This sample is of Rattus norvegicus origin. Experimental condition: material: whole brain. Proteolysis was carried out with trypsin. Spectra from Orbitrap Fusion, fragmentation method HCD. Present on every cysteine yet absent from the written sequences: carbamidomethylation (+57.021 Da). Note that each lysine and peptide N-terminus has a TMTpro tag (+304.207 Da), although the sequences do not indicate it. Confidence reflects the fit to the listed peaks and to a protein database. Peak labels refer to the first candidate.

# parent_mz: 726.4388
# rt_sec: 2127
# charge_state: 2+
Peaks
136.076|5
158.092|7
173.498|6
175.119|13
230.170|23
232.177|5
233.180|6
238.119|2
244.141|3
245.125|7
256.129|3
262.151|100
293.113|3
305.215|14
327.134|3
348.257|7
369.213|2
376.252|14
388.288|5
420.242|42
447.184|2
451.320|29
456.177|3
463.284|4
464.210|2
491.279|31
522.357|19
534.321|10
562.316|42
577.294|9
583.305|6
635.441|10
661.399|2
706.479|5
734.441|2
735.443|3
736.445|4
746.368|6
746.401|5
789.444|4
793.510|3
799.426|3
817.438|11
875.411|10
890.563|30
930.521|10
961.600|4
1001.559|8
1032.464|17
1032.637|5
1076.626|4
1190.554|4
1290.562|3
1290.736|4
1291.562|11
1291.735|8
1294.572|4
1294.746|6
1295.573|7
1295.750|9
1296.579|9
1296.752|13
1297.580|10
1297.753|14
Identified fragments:
- 238.119: int(APS-H2O)
- 256.129: int(APS)
- 305.215: cleaved tag
- 369.213: int(PSAL)
- 420.242: b1
- 451.320: y1
- 463.284: a2
- 491.279: b2
- 522.357: y2
- 534.321: a3
- 562.316: b3
- 635.441: y3
- 706.479: y4
- 746.401: b5
- 789.444: a6
- 793.510: y5
- 799.426: b6-H2O
- 817.438: b6
- 890.563: y6
- 930.521: b7
- 961.600: y7
- 1001.559: b8
- 1032.637: y8
Possible peptides: {"DAAPSALAK": 0.99}
Calculated monoisotopic mass: 1450.8641 Da
Bond coverage: 8 of 8
Taxon: Rattus norvegicus
Order not shown by the fragments: none